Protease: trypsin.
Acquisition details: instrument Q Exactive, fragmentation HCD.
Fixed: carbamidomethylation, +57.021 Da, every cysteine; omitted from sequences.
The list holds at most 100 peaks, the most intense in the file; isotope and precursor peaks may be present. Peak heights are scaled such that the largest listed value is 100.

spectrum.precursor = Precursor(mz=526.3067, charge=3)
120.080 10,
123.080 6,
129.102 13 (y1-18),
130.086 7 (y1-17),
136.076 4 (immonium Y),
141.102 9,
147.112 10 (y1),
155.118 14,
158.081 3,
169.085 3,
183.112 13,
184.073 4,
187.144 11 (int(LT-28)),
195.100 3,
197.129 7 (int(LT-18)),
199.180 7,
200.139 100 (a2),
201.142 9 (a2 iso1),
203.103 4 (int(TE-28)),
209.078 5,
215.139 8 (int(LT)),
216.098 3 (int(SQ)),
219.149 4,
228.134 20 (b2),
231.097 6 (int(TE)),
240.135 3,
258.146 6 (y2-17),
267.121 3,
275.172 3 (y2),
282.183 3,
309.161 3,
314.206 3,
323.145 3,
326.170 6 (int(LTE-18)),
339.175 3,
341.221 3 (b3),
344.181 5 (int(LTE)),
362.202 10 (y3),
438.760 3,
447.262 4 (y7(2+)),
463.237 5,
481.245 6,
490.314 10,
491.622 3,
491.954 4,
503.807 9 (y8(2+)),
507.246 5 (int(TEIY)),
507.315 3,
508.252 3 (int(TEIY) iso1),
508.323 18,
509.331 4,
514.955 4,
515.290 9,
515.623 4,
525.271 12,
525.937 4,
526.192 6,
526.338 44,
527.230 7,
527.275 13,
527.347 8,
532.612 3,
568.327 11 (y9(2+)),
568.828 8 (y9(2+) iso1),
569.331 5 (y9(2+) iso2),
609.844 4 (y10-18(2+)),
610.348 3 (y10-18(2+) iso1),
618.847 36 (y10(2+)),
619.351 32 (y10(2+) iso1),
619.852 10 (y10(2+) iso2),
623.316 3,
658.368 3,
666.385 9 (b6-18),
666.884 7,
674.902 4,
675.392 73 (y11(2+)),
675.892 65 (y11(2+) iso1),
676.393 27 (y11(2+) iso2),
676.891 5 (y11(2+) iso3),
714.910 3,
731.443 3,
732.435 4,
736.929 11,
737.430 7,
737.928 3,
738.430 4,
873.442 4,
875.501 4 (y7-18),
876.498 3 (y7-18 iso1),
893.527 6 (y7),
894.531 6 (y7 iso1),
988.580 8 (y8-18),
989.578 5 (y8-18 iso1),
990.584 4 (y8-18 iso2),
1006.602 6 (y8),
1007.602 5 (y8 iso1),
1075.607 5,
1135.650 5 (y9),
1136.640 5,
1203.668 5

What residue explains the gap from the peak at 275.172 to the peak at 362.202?
It works out to 87.030, which fits serine (S) (residue mass 87.032).

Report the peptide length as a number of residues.
Number of residues: 13.

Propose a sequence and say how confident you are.
* NILTEIYRIVSQK [confident]

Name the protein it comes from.
Ras-related protein Rab-11B (Rab11b, P46638), residues 167 to 179.

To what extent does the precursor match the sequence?
With a calculated m/z of 526.3068, the error comes to -0.1 ppm.